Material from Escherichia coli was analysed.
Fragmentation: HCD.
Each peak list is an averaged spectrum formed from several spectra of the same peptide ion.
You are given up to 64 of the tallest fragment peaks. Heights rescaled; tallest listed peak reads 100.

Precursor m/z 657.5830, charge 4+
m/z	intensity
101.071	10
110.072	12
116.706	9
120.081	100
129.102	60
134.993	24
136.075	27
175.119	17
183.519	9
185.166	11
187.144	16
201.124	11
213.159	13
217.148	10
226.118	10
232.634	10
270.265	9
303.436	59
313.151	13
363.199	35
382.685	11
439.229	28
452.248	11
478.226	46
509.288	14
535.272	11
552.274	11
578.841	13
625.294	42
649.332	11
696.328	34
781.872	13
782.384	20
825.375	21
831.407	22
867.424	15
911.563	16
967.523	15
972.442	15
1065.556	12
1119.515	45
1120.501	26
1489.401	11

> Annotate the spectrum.
175.119 (y1), 363.199 (y3), 478.226 (y4), 625.294 (y5), 313.151 (y5^2+), 696.328 (y6), 825.375 (y7), 972.442 (y8), 1119.515 (y9), 781.872 (y13^2+), 831.407 (y14^2+), 201.124 (b2), 439.229 (b4), 1065.556 (b10), 101.071 (imm Q), 110.072 (imm H), 120.081 (imm F), 782.384 (y13^2+ 13C), 1120.501 (y9 13C)

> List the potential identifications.
LSTHQLNTAVSDKIFFEAFDSTR (confidence 0.99)

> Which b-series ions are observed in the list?
b2, b4 and b10.

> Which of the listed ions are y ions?
y1, y3, y4, y5, y6, y7, y8, y9, y13 and y14.

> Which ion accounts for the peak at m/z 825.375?
m/z 825.375 represents y7, namely the last 7 residues (EAFDSTR), charge 1+.

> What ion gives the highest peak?
mz=120.081; ion=imm F; description=the immonium ion of phenylalanine